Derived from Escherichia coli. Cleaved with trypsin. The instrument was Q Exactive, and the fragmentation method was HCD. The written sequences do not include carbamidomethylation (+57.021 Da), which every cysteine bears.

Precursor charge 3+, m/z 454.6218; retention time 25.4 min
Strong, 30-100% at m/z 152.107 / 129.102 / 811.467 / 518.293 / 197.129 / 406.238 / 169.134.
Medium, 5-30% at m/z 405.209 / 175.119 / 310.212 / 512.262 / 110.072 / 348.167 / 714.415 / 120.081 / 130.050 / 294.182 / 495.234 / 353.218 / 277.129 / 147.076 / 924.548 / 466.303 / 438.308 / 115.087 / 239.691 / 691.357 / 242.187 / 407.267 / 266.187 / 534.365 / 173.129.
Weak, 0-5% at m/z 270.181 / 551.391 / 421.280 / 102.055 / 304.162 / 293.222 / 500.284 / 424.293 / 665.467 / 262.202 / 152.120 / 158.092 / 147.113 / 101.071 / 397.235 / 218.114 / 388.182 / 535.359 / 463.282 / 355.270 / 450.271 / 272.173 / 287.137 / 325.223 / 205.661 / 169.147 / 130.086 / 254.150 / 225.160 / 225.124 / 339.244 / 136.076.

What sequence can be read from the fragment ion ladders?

Converting the precursor at m/z 454.6218 (3+) to neutral mass gives 1360.844 Da.

y-ion series, C-terminus onward, starting at 19.018 (water plus a proton):
y1 175.119: +156.101 = R
y2 304.162: +129.043 = E
y3 405.209: +101.047 = T
y4 518.293: +113.084 = L/I
y? 714.415: +196.122 = possibly P + V
y? 811.467: +97.052 = P
y? 924.548: +113.081 = L/I
From the final y ion to the full peptide (MH+): 437.30 = a gap, left open

b series, read from the N-terminus, starting from a proton (1.007):
b2 242.187: +241.180 = possibly K + L/I
b4 438.308: +196.121 = possibly P + V
b5 551.391: +113.083 = L/I

So far the sequence reads [241.180 Da][196.121 Da]LP[196.122 Da]LTER, with masses in place of the unread parts. Each L may be isoleucine.

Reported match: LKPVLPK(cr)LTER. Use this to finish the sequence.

- LK: calculated 241.179, observed 241.180
- PV: calculated 196.121, observed 196.121
- K(cr): calculated 196.121, observed 196.122
The whole peptide comes to 1360.844 Da, against 1360.844 measured.

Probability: 90%
Assignments: 102.055 [E immonium], 158.092 [y1-NH3], 175.119 [y1], 225.160 [b2-NH3], 242.187 [b2], 287.137 [y2-NH3], 304.162 [y2], 310.212 [int. PVL], 325.223 [int. KPV], 388.182 [y3-NH3], 397.235 [y6-H2O++], 405.209 [y3], 406.238 [y6++], 407.267 [int. LPK(cr)], 421.280 [b4-NH3], 438.308 [b4], 500.284 [y4-H2O], 518.293 [y4], 534.365 [b5-NH3], 551.391 [b5], 714.415 [y5], 811.467 [y6], 924.548 [y7]